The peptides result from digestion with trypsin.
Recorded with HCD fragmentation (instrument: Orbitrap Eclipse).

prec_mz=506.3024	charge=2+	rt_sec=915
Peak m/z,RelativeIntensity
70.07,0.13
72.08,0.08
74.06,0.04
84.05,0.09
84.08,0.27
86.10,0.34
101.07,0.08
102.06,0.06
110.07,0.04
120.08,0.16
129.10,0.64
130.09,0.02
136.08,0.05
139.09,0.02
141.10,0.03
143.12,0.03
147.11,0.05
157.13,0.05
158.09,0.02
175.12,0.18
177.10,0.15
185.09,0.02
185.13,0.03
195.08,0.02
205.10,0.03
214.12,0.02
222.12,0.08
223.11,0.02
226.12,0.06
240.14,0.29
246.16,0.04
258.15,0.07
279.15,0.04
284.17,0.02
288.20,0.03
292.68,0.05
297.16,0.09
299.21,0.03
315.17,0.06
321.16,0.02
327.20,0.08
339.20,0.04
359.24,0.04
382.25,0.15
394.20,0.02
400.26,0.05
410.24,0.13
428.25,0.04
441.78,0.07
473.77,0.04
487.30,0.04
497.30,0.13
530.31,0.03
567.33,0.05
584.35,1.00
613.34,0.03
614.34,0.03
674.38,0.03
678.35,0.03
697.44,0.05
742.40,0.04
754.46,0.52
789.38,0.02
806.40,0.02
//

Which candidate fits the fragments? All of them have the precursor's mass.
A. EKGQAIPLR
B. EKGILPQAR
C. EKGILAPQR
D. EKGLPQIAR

D - EKGLPQIAR. The b and y ion matches total 7 for A, 10 for B, 9 for C and 12 for D.

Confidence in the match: 99%
Peak identities: 584.35 = y5 | 754.46 = y7 | 86.10 = immonium L/I | 240.14 = b2-18 | 84.08 = immonium K-17 | 175.12 = y1 | 497.30 = parent-18^2 | 70.07 = immonium P | 410.24 = b4-18 | 84.05 = immonium E-18 | 297.16 = b3-18 | 101.07 = immonium Q | 258.15 = b2 | 441.78 = y8^2 | 226.12 = internal PQ | 315.17 = b3 | 102.06 = a1 | 292.68 = y5^2 | 567.33 = y5-17 | 697.44 = y6 | 400.26 = a4 | 157.13 = internal IA-28 | 487.30 = y4 | 246.16 = y2 | 339.20 = internal LPQ | 428.25 = b4 | 359.24 = y3 | 185.13 = internal IA | 299.21 = internal KGL | 158.09 = y1-17